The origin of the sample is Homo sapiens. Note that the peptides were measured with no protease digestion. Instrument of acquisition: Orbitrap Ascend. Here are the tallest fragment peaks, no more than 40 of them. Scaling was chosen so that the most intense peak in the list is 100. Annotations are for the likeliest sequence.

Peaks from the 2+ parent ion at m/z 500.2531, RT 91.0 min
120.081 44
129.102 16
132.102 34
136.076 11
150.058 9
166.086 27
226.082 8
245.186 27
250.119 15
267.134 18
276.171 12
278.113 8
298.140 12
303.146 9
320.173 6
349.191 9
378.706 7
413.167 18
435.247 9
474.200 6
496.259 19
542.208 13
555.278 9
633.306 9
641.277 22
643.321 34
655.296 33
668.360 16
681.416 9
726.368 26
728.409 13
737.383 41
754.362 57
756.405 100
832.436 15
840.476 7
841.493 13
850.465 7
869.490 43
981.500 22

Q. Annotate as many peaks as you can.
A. y1 +M (150.058), y3 +KA (349.191), y4 +F (496.259), y6 +FL (756.405), y6++ (378.706), b2-H2O (226.082), b5-H2O (633.306), b7-H2O (832.436), Imm-F (120.081)

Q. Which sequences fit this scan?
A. QDFLFKAM
Confidence: 0.95